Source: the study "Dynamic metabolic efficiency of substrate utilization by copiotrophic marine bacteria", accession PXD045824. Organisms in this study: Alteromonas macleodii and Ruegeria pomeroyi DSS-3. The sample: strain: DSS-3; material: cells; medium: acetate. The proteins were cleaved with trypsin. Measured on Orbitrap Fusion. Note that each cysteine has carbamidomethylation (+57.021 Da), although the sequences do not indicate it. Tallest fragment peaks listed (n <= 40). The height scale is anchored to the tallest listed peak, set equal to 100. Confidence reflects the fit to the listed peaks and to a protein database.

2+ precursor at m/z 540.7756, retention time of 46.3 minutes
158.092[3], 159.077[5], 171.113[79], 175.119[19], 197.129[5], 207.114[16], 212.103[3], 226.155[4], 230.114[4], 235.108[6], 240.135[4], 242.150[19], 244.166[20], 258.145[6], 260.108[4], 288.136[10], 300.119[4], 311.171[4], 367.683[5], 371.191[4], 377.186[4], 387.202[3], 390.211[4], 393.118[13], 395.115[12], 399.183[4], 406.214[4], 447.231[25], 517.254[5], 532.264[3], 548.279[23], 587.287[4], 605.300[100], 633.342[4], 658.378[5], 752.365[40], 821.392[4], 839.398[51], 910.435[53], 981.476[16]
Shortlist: {"VAASFGTGSAGR": "99%"}
PTMs: none
Molecular formula: C45H73N15O16
Theoretical neutral mass: 1079.5360 Da
Share of listed intensity explained: 81%
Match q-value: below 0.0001
Protein: Phenylacetic acid degradation protein, putative (SPO0752, Q5LVF0)
Measured neutral mass: 1079.537 Da
Stretches of unproven order: S9-G11
Ion assignments:
- y7+, 605.300
- b2+, 171.113
- y10+, 910.435
- y9+, 839.398
- y8+, 752.365
- y5+, 447.231
- y6+, 548.279
- y1+, 175.119
- b3+, 242.150
- y11+, 981.476
- int. SF-CO, 207.114
- int. SF, 235.108
- int. AS, 159.077
- y8-H2O++, 367.683
- y7-H2O+, 587.287
- int. AAS, 230.114
- y4+, 390.211
- y9-H2O+, 821.392
- b4-H2O+, 311.171
- y1-NH3+, 158.092
- parent-NH3++, 532.264
- int. AAS-H2O, 212.103